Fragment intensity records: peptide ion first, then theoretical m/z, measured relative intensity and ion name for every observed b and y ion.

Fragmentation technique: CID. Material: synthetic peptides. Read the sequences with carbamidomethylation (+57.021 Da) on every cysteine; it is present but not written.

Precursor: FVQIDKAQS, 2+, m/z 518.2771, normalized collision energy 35
217.124 30 y4++
234.108 40 y2
247.144 330 b2
305.146 20 y3
375.203 450 b3
395.209 699 y7++
401.727 40 b7++
433.241 70 y4
444.743 40 y8++
465.756 999 b8++
488.287 180 b4
548.267 370 y5
603.314 80 b5
661.352 709 y6
731.409 60 b6
789.410 759 y7
802.446 190 b7
888.479 10 y8
930.504 110 b8

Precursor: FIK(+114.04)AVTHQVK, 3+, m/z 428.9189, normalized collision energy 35
147.113 20 y1
246.181 10 y2
256.153 50 y4++
261.160 100 b2
306.677 80 y5++
356.211 40 y6++
374.240 40 y3
391.730 120 y7++
456.259 50 b7++
503.298 130 b3
511.299 80 y4
512.799 999 y8++
520.288 40 b8++
569.822 230 b9++
574.335 20 b4
612.346 100 y5
673.403 20 b5
711.415 30 y6
782.452 20 y7

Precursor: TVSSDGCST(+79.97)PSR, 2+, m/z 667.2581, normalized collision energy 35
201.123 80 b2
262.151 10 y2
288.155 70 b3
359.204 240 y3
480.168 110 y8++
490.214 180 b5
523.684 30 y9++
540.218 140 y4
547.236 60 b6
567.200 999 y10++
616.734 50 y11++
627.250 360 y5
707.266 10 b7
787.280 50 y6
844.302 320 y7
959.329 90 y8
975.312 60 b9
1046.361 120 y9
1133.393 989 y10
1159.397 20 b11

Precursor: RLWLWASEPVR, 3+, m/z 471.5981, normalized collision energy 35
175.119 85 y1
186.124 61 y3++
250.645 12 y4++
270.192 61 b2
274.187 24 y2
285.182 37 b4++
294.161 292 y5++
329.680 305 y6++
371.240 999 y3
378.221 743 b5++
413.740 877 b6++
422.719 110 y7++
456.272 122 b3
457.256 475 b7++
500.283 268 y4
521.777 597 b8++
569.356 451 b4
570.303 195 b9++
572.301 37 y9++
587.315 840 y5
619.838 24 b10++
658.352 439 y6
755.435 329 b5
826.472 244 b6
844.431 61 y7
1042.547 24 b8

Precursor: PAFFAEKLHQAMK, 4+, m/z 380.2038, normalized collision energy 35
147.113 230 y1
169.097 240 b2
175.099 30 y3++
239.128 200 y4++
243.135 30 y6+++
278.153 110 y2
285.834 70 y7+++
307.658 100 y5++
316.166 250 b3
328.848 40 y8+++
347.855 729 b9+++
349.190 400 y3
352.527 240 y9+++
364.200 310 y6++
390.542 599 b10+++
396.208 60 b7++
401.550 180 y10+++
414.221 569 b11+++
428.247 400 y7++
450.573 999 y11+++
452.750 150 b8++
457.901 370 b12+++
463.234 450 b4
474.252 629 y12+++
477.249 340 y4
492.768 420 y8++
521.279 759 b9++
528.287 629 y9++
534.271 240 b5
585.309 50 b10++
601.821 979 y10++
614.308 100 y5
620.827 140 b11++
663.314 80 b6
675.355 40 y11++
710.874 20 y12++
727.392 110 y6
791.409 10 b7
855.487 10 y7

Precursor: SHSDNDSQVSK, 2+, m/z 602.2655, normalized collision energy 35
225.098 423 b2
234.145 192 y2
312.130 154 b3
333.213 77 y3
461.272 38 y4
485.697 77 b9++
541.200 38 b5
548.304 384 y5
558.749 115 y10++
656.227 154 b6
663.331 192 y6
777.374 77 y7
871.318 77 b8
892.401 500 y8
970.386 269 b9
979.433 999 y9